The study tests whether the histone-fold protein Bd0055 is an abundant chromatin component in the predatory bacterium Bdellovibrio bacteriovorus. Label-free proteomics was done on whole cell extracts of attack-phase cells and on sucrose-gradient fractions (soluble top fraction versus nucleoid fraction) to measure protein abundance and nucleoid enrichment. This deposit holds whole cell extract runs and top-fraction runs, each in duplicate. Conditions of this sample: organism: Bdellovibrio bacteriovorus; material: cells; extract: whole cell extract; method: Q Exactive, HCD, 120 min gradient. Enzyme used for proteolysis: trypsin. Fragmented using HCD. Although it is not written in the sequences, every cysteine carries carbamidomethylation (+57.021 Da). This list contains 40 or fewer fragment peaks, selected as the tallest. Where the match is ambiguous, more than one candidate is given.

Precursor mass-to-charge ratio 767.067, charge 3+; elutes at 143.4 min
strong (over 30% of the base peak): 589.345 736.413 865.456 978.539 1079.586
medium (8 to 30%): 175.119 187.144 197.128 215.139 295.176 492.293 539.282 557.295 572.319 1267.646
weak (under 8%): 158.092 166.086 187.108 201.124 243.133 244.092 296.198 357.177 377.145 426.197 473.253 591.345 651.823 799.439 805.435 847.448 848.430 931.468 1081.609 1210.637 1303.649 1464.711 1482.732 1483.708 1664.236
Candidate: ITVGDALFGASGMTIEFPGFLR
Chance of being right: 0.99
Mods: none | Calculated monoisotopic mass: 2298.1718 Da | Matched intensity: 89% | Cleavages seen: 12 of 21 | Organism: Bdellovibrio bacteriovorus | Observed mass: 2298.179 Da | Order not fixed by the main ion series: I1-T2, V3-A6, L7-F8, G9-S11, G19-L21
Assigned peaks:
175.119  y1
492.293  y4
589.345  y5
295.176  y5++
736.413  y6
865.456  y7
978.539  y8
1079.586  y9
1210.637  y10
1267.646  y11
1482.732  y14
215.139  b2
557.295  b6
158.092  y1-NH3
572.319  y5-NH3
847.448  y7-H2O
848.430  y7-NH3
197.128  b2-H2O
296.198  b3-H2O
539.282  b6-H2O
799.439  b8-H2O
187.144  a2
201.124  int TV
243.133  int IE
244.092  int GDA
357.177  int GDAL
377.145  int SGMT